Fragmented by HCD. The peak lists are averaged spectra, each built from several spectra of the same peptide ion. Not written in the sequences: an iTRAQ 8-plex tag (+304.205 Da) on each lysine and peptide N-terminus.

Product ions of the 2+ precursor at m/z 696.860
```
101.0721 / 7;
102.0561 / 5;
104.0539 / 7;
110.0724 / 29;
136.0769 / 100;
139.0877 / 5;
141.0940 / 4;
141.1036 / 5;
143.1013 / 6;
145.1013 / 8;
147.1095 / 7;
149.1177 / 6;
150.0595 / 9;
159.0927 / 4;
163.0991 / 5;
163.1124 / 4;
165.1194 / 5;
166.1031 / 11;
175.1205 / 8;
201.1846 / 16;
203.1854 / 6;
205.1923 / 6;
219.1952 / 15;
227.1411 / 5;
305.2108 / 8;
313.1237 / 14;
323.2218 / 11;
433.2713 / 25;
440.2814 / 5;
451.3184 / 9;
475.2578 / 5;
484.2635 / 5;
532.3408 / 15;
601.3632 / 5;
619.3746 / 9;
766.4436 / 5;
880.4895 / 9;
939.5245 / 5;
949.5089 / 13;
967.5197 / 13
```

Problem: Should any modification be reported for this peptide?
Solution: Nope.

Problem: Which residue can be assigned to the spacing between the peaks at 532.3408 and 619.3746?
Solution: The residue mass of serine (S) is 87.0320, which matches the gap of 87.0338.

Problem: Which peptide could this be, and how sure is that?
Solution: QVSFNSIYM (99%)

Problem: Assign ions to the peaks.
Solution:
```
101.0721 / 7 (imm. Q);
102.0561 / 5 (none);
104.0539 / 7 (imm. M);
110.0724 / 29 (none);
136.0769 / 100 (imm. Y);
139.0877 / 5 (none);
141.0940 / 4 (none);
141.1036 / 5 (none);
143.1013 / 6 (none);
145.1013 / 8 (none);
147.1095 / 7 (none);
149.1177 / 6 (none);
150.0595 / 9 (y1);
159.0927 / 4 (none);
163.0991 / 5 (none);
163.1124 / 4 (none);
165.1194 / 5 (none);
166.1031 / 11 (none);
175.1205 / 8 (none);
201.1846 / 16 (none);
203.1854 / 6 (none);
205.1923 / 6 (none);
219.1952 / 15 (none);
227.1411 / 5 (none);
305.2108 / 8 (tag ion);
313.1237 / 14 (y2);
323.2218 / 11 (none);
433.2713 / 25 (b1);
440.2814 / 5 (none);
451.3184 / 9 (none);
475.2578 / 5 (none);
484.2635 / 5 (none);
532.3408 / 15 (b2);
601.3632 / 5 (b3-H2O);
619.3746 / 9 (b3);
766.4436 / 5 (b4);
880.4895 / 9 (b5);
939.5245 / 5 (a6);
949.5089 / 13 (b6-H2O);
967.5197 / 13 (b6)
```

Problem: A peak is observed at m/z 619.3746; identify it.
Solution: The identity of the m/z 619.3746 peak is b3: the first 3 residues (QVS), charge 1+.

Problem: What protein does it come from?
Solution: DNA-directed RNA polymerase subunit beta' (rpoC, P0A8T7), residues 716 to 724.

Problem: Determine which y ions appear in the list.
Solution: y1 and y2.

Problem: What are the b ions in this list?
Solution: b1, b2, b3, b4, b5 and b6.